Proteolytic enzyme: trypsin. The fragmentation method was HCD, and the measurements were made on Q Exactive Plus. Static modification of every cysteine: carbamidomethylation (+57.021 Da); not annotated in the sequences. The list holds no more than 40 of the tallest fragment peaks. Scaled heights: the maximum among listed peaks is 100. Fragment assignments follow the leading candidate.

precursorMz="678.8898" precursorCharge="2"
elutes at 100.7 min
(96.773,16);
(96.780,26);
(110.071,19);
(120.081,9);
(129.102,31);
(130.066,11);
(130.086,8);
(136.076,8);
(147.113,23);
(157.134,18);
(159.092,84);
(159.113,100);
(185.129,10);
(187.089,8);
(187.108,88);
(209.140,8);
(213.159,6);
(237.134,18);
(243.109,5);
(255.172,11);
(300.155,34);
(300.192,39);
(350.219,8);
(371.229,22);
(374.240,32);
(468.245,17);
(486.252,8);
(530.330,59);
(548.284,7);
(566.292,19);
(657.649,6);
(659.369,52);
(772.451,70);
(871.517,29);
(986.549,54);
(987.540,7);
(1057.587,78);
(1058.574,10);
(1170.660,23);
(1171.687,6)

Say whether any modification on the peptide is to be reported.
Modifications to report: none.

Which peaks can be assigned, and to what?
147.113 -> y1+ +K, 374.240 -> y3+ +NL, 530.330 -> y5+ +GV, 659.369 -> y6+ +E, 772.451 -> y7+ +L, 871.517 -> y8+ +V, 986.549 -> y9+ +D, 1057.587 -> y10+ +A, 1170.660 -> y11+ +I, 187.108 -> b2+ +SV, 300.192 -> b3+ +I, 371.229 -> b4+ +A, 486.252 -> b5+ +D, 129.102 -> y1-H2O+, 130.086 -> y1-NH3+, 468.245 -> b5-H2O+, 159.113 -> a2+, 157.134 -> IA-CO internal, 185.129 -> IA internal, 213.159 -> VI internal, 300.155 -> IAD internal

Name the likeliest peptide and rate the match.
SVIADVLEGVNLK, near certain

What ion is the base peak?
The peak at m/z 159.113 is the ion a2+, which here means the first 2 residues (SV), charge 1+, minus CO.

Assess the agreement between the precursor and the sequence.
Calculated m/z 678.8903 implies an error of -0.7 ppm.

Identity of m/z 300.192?
m/z 300.192 = b3+; the first 3 residues (SVI), charge 1+.

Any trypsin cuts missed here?
No site was missed.